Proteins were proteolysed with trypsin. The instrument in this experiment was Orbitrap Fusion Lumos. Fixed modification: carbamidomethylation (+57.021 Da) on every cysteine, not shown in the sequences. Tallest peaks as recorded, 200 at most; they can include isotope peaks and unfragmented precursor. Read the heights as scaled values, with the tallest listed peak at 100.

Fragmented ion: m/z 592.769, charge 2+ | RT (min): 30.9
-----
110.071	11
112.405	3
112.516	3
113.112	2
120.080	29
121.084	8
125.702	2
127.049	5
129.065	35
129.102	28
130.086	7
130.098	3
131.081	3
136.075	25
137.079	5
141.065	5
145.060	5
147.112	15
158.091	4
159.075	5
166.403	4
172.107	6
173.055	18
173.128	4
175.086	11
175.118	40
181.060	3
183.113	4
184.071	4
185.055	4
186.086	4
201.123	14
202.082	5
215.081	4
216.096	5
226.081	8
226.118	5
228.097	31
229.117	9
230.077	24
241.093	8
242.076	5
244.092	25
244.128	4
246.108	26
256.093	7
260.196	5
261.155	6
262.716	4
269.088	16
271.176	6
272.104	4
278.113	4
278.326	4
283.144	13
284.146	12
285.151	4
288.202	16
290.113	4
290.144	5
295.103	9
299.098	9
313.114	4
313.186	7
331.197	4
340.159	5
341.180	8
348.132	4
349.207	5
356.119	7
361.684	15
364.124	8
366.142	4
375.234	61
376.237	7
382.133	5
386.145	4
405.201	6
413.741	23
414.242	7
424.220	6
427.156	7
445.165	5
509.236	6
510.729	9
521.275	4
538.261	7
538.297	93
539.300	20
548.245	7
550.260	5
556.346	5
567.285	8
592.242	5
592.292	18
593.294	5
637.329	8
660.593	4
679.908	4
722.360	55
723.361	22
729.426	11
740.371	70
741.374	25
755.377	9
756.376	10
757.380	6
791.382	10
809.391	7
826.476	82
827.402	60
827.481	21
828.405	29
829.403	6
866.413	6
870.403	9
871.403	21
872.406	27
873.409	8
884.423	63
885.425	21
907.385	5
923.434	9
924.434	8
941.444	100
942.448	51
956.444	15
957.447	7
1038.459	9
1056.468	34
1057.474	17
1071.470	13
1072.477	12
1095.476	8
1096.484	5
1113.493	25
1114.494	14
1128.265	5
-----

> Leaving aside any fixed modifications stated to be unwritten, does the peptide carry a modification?
Yes - oxidation on W7.

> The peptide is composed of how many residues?
Peptide length = 11 residues.

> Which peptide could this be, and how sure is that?
AGDGGSW[+15.9949]YSLR (90%)

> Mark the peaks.
127.049 [int. GS-18], 129.065 [b2], 136.075 [immonium Y], 137.079 [immonium Y M+1], 145.060 [int. GS], 158.091 [y1-17], 173.055 [int. GD], 173.128 [int. SL-28], 175.118 [y1], 183.113 [int. SL-18], 184.071 [int. GGS-18], 201.123 [int. SL], 202.082 [int. GGS], 216.096 [a3], 226.081 [b3-18], 230.077 [int. GDG], 244.092 [b3], 271.176 [y2-17], 272.104 [int. SW[+15.9949]-18], 288.202 [y2], 290.113 [int. SW[+15.9949]], 361.684 [y5-18^2+], 366.142 [int. W[+15.9949]Y], 375.234 [y3], 376.237 [y3 M+1], 405.201 [y6-18^2+], 427.156 [b6-18], 445.165 [b6], 521.275 [y4-17], 538.297 [y4], 539.300 [y4 M+1], 548.245 [y10-18^2+], 722.360 [y5-18], 723.361 [y5-18 M+1], 740.371 [y5], 741.374 [y5 M+1], 809.391 [y6-18], 827.402 [y6], 828.405 [y6 M+1], 829.403 [y6 M+2], 866.413 [y7-18], 884.423 [y7], 885.425 [y7 M+1], 923.434 [y8-18], 924.434 [y8-18 M+1], 941.444 [y8], 942.448 [y8 M+1], 1038.459 [y9-18], 1056.468 [y9], 1057.474 [y9 M+1], 1095.476 [y10-18], 1096.484 [y10-18 M+1], 1113.493 [y10], 1114.494 [y10 M+1]